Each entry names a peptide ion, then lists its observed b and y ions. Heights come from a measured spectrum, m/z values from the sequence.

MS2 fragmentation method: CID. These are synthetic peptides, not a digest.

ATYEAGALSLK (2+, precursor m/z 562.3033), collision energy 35
173.092: 6.00 "b2"
260.197: 4.00 "y2"
336.155: 2.00 "b3"
347.229: 37.99 "y3"
460.313: 14.00 "y4"
465.198: 23.00 "b4"
476.261: 100.00 "y9++"
526.785: 8.00 "y10++"
531.350: 16.00 "y5"
536.235: 30.00 "b5"
588.372: 74.02 "y6"
593.257: 6.00 "b6"
659.409: 56.01 "y7"
664.294: 7.00 "b7"
777.378: 21.00 "b8"
788.451: 33.01 "y8"
864.410: 7.00 "b9"
951.515: 43.99 "y9"
977.494: 2.00 "b10"

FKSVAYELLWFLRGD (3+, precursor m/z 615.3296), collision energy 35
191.066: 4.00 "y2"
276.171: 2.00 "b2"
304.164: 2.00 "y5++"
347.167: 15.00 "y3"
348.689: 3.00 "b6++"
397.203: 13.00 "y6++"
413.211: 1.00 "b7++"
453.745: 3.00 "y7++"
460.251: 18.99 "y4"
462.271: 3.00 "b4"
469.753: 4.00 "b8++"
510.287: 2.00 "y8++"
526.295: 18.01 "b9++"
533.308: 6.00 "b5"
574.809: 2.00 "y9++"
607.320: 14.00 "y5"
619.334: 2.00 "b10++"
656.340: 2.00 "y10++"
691.859: 1.00 "y11++"
692.869: 17.00 "b11++"
696.372: 4.00 "b6"
741.393: 2.00 "y12++"
749.411: 14.00 "b12++"
793.399: 36.01 "y6"
825.414: 3.00 "b7"
827.461: 100.00 "b13++"
855.972: 9.00 "b14++"
906.483: 5.00 "y7"
938.498: 6.00 "b8"
1051.582: 8.00 "b9"

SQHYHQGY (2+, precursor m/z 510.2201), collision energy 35
182.081: 12.00 "y1"
216.098: 10.00 "b2"
239.103: 3.00 "y2"
252.614: 3.00 "y4++"
258.614: 1.00 "b4++"
327.143: 3.00 "b5++"
353.157: 12.00 "b3"
367.161: 12.00 "y3"
391.172: 36.01 "b6++"
402.675: 40.99 "y6++"
419.683: 100.00 "b7++"
466.704: 2.00 "y7++"
504.220: 11.00 "y4"
516.220: 3.00 "b4"
653.279: 31.01 "b5"
667.283: 17.00 "y5"
781.338: 7.00 "b6"
804.342: 28.00 "y6"
838.359: 6.00 "b7"